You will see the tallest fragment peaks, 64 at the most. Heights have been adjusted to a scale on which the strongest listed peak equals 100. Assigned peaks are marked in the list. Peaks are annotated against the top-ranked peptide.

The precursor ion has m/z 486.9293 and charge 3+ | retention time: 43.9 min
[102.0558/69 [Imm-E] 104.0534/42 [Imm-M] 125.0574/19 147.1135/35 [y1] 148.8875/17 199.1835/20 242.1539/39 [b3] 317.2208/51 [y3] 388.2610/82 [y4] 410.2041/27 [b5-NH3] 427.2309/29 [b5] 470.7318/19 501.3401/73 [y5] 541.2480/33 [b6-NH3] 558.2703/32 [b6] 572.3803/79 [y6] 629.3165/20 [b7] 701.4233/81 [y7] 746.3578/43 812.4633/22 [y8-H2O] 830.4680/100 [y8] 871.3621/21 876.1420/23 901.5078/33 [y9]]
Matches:
* AGLANMAEEALAGLK [99%]
PTMs: none | Monoisotopic mass: 1457.7548 Da | Precursor error: +7.7 ppm | Backbone bonds with an ion: 10 of 14 | Protein match: Uncharacterized protein (SAMN02745219_03056, A0A1M6L4V5) | Position in protein: 20-34 | Stretches of unproven order: A1-L3, A4-N5, G13-L14

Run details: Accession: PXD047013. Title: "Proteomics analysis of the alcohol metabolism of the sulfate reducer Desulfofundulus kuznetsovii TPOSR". Sample species: Desulfofundulus sp. TPOSR. The sample: strain: TPOSR (DSM 110707); genome: GCF_011393055.1; material: cells; treatment: methanol (20 mM) as electron donor; time: mid-exponential phase. Digestion: trypsin. How were the spectra acquired? On Orbitrap Exploris 480, using HCD.